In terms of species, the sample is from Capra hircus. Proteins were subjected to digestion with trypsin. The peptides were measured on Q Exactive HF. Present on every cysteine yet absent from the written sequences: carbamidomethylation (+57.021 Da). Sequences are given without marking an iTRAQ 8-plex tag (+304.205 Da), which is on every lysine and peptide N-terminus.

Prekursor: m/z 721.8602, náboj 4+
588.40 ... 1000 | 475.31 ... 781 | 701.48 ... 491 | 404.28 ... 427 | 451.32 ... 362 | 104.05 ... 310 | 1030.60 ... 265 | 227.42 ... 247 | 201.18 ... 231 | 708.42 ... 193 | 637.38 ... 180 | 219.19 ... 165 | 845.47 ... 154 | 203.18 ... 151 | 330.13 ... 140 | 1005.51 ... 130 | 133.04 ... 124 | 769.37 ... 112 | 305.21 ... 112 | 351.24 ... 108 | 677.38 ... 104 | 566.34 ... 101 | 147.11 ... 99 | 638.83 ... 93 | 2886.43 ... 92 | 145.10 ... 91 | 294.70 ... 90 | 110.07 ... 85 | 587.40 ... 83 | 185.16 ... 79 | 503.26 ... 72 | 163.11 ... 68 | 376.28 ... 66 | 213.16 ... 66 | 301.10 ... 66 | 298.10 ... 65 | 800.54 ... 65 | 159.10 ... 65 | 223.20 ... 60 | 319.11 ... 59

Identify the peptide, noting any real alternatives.
VAILVDDMADTCGTICHAADK (99%)

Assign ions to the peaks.
104.05 immonium M | 110.07 immonium H | 133.04 immonium C(cam) | 185.16 internal LV-CO | 213.16 internal LV | 301.10 internal TCG-H2O | 305.21 intact tag | 319.11 internal TCG | 330.13 internal VDD | 376.28 a1+ | 404.28 b1+ | 451.32 y1+ | 475.31 b2+ | 503.26 y6++ | 566.34 y2+ | 588.40 b3+ | 637.38 y3+ | 638.83 y9++ | 701.48 b4+ | 708.42 y4+ | 769.37 y11++ | 800.54 b5+ | 845.47 y5+ | 1005.51 y6+ | 1030.60 b7+

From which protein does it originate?
Ribose-phosphate pyrophosphokinase 1 (A0A8C2REL1), residues 221 to 241 (shared; other genes: 9).

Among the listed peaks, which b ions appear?
b1, b2, b3, b4, b5 and b7.

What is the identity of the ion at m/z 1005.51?
m/z 1005.51 = y6+; the last 6 residues (CHAADK), charge 1+.